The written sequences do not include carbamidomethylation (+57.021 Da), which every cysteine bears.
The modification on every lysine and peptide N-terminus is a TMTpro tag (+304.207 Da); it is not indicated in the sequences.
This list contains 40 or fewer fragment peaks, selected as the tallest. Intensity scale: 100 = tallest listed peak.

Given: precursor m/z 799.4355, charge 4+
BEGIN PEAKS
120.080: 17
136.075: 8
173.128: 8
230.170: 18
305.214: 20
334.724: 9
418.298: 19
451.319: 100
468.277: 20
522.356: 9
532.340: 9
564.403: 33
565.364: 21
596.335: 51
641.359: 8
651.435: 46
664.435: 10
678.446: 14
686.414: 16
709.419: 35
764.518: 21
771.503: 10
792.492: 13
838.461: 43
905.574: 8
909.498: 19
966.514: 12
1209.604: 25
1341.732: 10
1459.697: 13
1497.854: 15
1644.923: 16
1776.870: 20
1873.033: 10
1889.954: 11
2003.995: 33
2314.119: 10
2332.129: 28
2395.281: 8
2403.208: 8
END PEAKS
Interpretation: YQIEAGNELDLFGLNPSSGVLSLK plus a sodium ion in place of a proton (+21.982 Da), site not determined [90%]
Species: Mus musculus | Precursor neutral mass: 3193.713 Da
Peaks accounted for:
* 120.080 = imm. F
* 136.075 = imm. Y
* 305.214 = intact tag
* 451.319 = y1
* 468.277 = b1
* 564.403 = y2
* 596.335 = b2
* 651.435 = y3
* 709.419 = b3
* 764.518 = y4
* 838.461 = b4
* 909.498 = b5
* 966.514 = b6
* 1209.604 = b8
* 1459.697 = b10
* 1776.870 = b13
* 1873.033 = y15
* 1889.954 = b14
* 2003.995 = b15
* 2314.119 = b19-H2O
* 2332.129 = b19

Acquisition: In terms of species, the sample is from Mus musculus. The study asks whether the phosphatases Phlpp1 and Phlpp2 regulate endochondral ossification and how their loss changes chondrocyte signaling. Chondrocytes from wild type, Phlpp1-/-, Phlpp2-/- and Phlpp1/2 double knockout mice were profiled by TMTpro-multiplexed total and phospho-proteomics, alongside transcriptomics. The sample: material: chondrocytes; extract: total protein (unenriched); fraction: 11. Proteins were proteolysed with trypsin. Recorded on Orbitrap Fusion Lumos.